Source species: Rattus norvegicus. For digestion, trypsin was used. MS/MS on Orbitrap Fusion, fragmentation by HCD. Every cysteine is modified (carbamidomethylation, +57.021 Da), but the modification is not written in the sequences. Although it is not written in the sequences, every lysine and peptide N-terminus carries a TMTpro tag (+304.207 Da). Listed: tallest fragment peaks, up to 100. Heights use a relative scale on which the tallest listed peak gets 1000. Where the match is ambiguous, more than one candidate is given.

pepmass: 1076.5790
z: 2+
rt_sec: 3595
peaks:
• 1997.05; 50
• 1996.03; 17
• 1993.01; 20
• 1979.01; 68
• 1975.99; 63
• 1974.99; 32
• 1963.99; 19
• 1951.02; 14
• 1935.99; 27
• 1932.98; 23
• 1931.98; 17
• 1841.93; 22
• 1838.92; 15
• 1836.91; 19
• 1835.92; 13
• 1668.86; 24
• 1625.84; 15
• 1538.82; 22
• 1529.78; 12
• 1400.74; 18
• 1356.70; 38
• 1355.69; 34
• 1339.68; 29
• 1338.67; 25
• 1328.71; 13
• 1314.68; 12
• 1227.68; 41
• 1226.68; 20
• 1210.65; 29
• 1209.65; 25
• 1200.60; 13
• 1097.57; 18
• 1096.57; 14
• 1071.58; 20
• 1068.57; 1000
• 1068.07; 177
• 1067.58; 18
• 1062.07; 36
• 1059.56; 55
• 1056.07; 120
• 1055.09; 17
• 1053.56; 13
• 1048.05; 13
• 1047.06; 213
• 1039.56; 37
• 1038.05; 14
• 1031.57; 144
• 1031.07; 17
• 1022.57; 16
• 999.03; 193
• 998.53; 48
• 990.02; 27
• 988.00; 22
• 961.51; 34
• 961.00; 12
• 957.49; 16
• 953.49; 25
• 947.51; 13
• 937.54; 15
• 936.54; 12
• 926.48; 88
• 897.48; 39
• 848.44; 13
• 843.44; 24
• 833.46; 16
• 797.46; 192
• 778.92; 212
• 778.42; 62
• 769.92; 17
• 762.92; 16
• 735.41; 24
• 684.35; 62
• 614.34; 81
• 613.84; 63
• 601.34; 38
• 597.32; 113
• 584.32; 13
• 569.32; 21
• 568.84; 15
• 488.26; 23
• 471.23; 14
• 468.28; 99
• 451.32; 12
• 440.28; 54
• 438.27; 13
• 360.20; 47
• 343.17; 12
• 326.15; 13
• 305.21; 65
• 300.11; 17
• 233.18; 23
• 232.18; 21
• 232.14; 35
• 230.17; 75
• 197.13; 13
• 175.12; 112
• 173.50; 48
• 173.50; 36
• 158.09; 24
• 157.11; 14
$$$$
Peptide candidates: {"YESLELCRPVLQQGR": "99%"}
Intensity explained: 34%
Backbone bonds with an ion: 11 of 14
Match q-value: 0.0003
From protein: Clathrin heavy chain 1 (Cltc, P11442)
Protein positions: 430-444
Neutral mass: 2151.143 Da
Residues the ladder does not order: L4-E5, C7-R8, P9-V10
Labelled peaks: 157.11 = y1-H2O, 158.09 = y1-NH3, 175.12 = y1, 232.14 = y2, 305.21 = intact tag, 343.17 = y3-NH3, 360.20 = y3, 438.27 = internal PVLQ, 440.28 = a1, 468.28 = b1, 471.23 = y4-NH3, 488.26 = y4, 569.32 = a2, 584.32 = y5-NH3, 597.32 = b2, 601.34 = y5, 613.84 = y10++, 614.34 = y10++ isotope, 684.35 = b3, 769.92 = y13-NH3++, 778.42 = y13++, 797.46 = y7, 926.48 = b5, 936.54 = y8-NH3, 1039.56 = b6, 1067.58 = precursor-H2O++, 1068.07 = precursor-NH3++, 1096.57 = y9-NH3, 1097.57 = y9-NH3 isotope, 1209.65 = y10-NH3, 1210.65 = y10-NH3 isotope, 1226.68 = y10, 1338.67 = b8-NH3, 1355.69 = b8, 1356.70 = b8 isotope, 1538.82 = y13-NH3